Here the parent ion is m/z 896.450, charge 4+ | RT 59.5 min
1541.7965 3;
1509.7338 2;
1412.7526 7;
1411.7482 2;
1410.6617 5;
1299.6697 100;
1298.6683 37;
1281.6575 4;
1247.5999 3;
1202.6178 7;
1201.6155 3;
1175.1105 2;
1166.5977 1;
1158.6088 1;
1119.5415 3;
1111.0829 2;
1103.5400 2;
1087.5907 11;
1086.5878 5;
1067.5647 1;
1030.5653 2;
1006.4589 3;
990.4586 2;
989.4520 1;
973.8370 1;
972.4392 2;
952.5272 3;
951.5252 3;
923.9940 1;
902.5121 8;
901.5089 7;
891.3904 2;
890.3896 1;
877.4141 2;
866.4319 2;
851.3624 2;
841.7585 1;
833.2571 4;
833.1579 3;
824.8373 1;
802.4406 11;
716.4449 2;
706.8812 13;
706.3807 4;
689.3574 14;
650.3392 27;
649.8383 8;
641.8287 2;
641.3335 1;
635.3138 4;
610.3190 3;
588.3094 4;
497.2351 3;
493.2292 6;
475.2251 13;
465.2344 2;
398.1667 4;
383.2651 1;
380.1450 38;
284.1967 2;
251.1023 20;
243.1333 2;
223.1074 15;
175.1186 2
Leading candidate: VYC[Carbamidomethyl]GPSPSC[Propionamide]LVQSSSLSNAHIDYTTKPAIIFR
Probability: 0.35
Runners-up: none
Measured neutral mass: 3581.771 Da
Labelled peaks:
m/z 175.1186: y1
m/z 716.4449: y6
m/z 923.9940: y16^2
m/z 973.8370: y26^3
m/z 1067.5647: y19^2
m/z 1111.0829: y20^2
m/z 1166.5977: y21-NH3^2
m/z 1175.1105: y21^2

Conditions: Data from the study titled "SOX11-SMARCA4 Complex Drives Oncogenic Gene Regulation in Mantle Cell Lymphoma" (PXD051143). Taxon: Homo sapiens. Sample conditions: strain: JVM2; material: nuclear protein extract; genotype: BioID2-SOX11 fusion; treatment: doxycycline 0.1 ug/mL and biotin 50 uM; time: 24 h; extract: streptavidin pull-down of biotinylated proteins. Proteins were cut into peptides with trypsin. These are HCD spectra acquired on Orbitrap Fusion Lumos.